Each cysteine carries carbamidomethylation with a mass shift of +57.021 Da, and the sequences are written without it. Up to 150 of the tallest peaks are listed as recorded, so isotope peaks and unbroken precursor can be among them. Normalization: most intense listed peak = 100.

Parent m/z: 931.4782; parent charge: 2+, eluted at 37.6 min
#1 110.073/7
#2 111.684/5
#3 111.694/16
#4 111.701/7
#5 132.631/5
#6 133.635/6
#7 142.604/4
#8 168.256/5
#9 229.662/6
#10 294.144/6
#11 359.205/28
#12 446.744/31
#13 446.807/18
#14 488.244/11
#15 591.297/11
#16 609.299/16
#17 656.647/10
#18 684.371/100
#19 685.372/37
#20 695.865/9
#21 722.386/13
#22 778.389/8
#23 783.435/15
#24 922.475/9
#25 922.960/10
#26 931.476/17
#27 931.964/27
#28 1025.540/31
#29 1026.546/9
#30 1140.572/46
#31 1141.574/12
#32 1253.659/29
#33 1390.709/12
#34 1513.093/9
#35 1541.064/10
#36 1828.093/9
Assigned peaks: 359.205 = y3+ +SPR; 488.244 = y4+ +E; 684.371 = y6+ +PV; 783.435 = y7+ +V; 1025.540 = y9+ +NQ; 1140.572 = y10+ +D; 1253.659 = y11+ +L; 1390.709 = y12+ +H; 695.865 = y12++; 609.299 = b6+; 722.386 = b7+ +L; 591.297 = b6-H2O+; 922.475 = parent-H2O++; 922.960 = parent-NH3++; 931.476 = parent++; 110.073 = imm(H); 685.372 = y6+ isotope; 1026.546 = y9+ isotope; 1141.574 = y10+ isotope
Match: Q(deam)SIAAHLDNQVPVESPR (almost certain, 99%)
Modified residues: deamidation on Q1
Molecular formula: C79H128N24O28
Share of listed intensity explained: 70%
From protein: Small ribosomal subunit protein mS29 (DAP3, P51398)
Protein positions: 30-46
Taxon: Homo sapiens
Precursor neutral mass: 1860.942 Da
Residues the ladder does not order: Q1-A5, N9-Q10, P12-V13, S15-R17

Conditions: This sample is of Homo sapiens origin. enzyme=trypsin. Ion dissociation was performed by HCD.